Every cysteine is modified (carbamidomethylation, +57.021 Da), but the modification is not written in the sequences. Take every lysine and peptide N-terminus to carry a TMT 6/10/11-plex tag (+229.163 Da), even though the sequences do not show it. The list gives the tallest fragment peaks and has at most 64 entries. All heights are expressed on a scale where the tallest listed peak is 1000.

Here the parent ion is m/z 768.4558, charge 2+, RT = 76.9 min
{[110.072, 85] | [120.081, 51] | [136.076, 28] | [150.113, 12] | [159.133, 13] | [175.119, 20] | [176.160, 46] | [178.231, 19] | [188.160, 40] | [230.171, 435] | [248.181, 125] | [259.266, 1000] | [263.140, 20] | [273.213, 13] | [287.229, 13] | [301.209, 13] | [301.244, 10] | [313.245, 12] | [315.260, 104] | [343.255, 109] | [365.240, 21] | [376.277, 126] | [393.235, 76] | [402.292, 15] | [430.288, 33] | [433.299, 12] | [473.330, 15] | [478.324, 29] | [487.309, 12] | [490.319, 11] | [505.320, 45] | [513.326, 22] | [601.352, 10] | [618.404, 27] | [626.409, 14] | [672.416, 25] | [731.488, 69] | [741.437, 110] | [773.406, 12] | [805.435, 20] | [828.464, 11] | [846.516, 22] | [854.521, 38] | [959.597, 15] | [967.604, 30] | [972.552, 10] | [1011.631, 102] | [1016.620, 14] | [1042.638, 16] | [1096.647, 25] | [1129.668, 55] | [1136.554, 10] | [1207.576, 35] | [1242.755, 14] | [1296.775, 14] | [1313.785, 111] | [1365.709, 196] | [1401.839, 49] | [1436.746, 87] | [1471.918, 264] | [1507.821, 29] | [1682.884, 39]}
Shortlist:
  ISM(ox)LDLLEK [very likely, 90%]
Elemental formula: C63[13C]8H124N12[15N]2O20S | Mass error: -4.9 ppm | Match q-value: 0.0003 | Protein match: Bifunctional cytochrome P450/NADPH--P450 reductase 1 (cypD, O08394) | Taxon: Bacillus subtilis | Measured neutral mass: 1534.897 Da | Stretches of unproven order: none
Peaks accounted for:
230.17	cleaved tag
376.28	y1
741.44	b5-CH4SO
343.26	b1
315.26	a1
731.49	y4
1129.67	y8-CH4SO
505.32	y2
854.52	b6-CH4SO
430.29	b2
967.60	b7-CH4SO
618.40	y3
1096.65	b8-CH4SO
846.52	y5
513.33	b3-CH4SO
805.44	b5
1042.64	y7-CH4SO
402.29	a2
959.60	y6
626.41	b4-CH4SO
487.31	y2-H2O

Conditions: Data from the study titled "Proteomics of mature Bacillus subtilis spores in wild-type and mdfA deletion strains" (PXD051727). Derived from Bacillus subtilis PY79. Sample details: strain: PY79; material: mature spores; extract: high pH reversed-phase peptide fraction; fraction: 5. Enzymatic digestion was performed using trypsin. Acquired on Orbitrap Fusion.